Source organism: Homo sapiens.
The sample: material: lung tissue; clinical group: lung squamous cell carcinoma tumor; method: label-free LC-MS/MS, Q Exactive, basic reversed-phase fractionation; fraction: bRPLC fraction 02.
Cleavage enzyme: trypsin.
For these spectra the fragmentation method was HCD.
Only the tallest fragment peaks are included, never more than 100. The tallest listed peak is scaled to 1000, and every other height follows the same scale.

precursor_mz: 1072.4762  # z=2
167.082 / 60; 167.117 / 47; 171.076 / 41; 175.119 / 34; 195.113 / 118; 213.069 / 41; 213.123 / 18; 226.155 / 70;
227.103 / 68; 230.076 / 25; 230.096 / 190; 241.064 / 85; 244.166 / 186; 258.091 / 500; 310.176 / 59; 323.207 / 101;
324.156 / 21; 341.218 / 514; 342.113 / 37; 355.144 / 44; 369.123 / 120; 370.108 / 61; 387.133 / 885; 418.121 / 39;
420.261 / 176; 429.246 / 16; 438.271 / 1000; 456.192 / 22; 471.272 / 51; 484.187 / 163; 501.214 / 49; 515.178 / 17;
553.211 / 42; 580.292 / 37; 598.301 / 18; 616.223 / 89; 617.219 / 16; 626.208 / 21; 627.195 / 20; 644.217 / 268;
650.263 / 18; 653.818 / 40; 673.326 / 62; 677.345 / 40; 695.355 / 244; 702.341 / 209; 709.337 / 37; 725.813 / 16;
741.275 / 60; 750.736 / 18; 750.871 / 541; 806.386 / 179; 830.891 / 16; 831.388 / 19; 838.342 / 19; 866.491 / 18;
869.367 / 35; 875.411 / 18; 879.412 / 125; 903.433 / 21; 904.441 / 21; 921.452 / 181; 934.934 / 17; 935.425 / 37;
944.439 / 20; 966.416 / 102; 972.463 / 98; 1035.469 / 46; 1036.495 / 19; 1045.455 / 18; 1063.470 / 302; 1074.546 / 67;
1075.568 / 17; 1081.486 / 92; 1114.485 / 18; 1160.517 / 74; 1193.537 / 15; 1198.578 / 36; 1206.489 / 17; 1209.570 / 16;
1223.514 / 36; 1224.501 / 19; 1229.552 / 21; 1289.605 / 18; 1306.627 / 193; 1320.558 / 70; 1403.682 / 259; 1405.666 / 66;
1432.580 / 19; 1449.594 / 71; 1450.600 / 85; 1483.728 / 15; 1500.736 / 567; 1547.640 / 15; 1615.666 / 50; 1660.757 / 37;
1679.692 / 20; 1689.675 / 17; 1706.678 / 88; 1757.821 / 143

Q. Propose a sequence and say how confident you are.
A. C(cam)PEPC(cam)PPPKC(cam)PEPC(cam)PPPK (firm, 99%)

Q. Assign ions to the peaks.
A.
  438.271 y4
  387.133 b3
  1500.736 y13
  750.871 y13 2+
  341.218 y3
  258.091 b2
  1063.470 b9
  644.217 b5
  1403.682 y12
  695.355 y6
  702.341 y12 2+
  1306.627 y11
  230.096 a2
  244.166 y2
  921.452 y8
  806.386 y7-H2O
  420.261 y4-H2O
  484.187 b4
  1757.821 y15
  879.412 y15 2+
  369.123 b3-H2O
  195.113 internal-PP
  323.207 y3-H2O
  1081.486 y9
  616.223 a5
  1706.678 b14
  1450.600 b12 isotope
  1449.594 b12
  1320.558 b11
  226.155 y2-H2O
  227.103 internal-PE
  741.275 b6
  167.117 internal-PP-CO
  1035.469 a9
  355.144 internal-PC(cam)P
  677.345 internal-PC(cam)PPPK
  653.818 y11 2+
  709.337 internal-PPKC(cam)PE
  935.425 y16-NH3 2+
  580.292 internal-PPPKC(cam)
  1660.757 y14
  456.192 a4
  904.441 y8-H2O isotope
  324.156 internal-PEP
  903.433 y8-H2O
  626.208 b5-H2O
  831.388 y14 2+ isotope
  1432.580 b12-NH3
  1045.455 b9-H2O
  598.301 y5
  1289.605 y11-NH3
  934.934 y16-H2O 2+
  830.891 y14 2+
  1209.570 y10

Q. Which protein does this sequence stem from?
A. Small proline-rich protein 2A (SPRR2A, P35326), residues 23 to 40; it is shared, with other genes numbering 2.

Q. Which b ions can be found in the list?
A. b2, b3, b4, b5, b6, b9, b11, b12 and b14.

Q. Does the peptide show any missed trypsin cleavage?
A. missed=1; after K9.